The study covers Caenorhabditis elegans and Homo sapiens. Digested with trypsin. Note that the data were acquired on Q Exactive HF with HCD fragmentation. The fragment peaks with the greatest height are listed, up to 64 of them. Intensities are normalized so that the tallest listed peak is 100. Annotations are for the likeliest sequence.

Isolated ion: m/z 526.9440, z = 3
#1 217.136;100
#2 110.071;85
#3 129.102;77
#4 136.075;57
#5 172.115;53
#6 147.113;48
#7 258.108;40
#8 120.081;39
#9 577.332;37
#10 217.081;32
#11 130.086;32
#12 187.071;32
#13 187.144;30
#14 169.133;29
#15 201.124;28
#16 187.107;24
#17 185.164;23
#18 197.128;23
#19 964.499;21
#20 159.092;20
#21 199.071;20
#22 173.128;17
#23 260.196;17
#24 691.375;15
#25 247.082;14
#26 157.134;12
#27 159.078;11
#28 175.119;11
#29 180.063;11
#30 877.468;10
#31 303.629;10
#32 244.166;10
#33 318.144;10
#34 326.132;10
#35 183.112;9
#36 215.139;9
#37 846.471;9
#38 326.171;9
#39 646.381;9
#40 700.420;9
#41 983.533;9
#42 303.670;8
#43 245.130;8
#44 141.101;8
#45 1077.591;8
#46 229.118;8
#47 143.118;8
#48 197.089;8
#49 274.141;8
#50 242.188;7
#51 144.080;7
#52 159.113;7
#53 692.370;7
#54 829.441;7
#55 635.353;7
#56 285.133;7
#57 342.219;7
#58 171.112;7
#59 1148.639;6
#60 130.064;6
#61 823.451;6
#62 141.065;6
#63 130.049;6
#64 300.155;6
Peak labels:
147.113 → y1 +K
260.196 → y2 +I
577.332 → y5 +PGY
691.375 → y6 +N
877.468 → y7 +K(cm)
964.499 → y8 +S
1077.591 → y9 +L
245.130 → b2 +ML
129.102 → y1-H2O
130.086 → y1-NH3
242.188 → y2-H2O
217.136 → a2
258.108 → int(GEA)
300.155 → int(LGE)
318.144 → int(PGY)
136.075 → immonium Y
Hits:
#1 MLGEALSK(cm)NPGYIK: moderate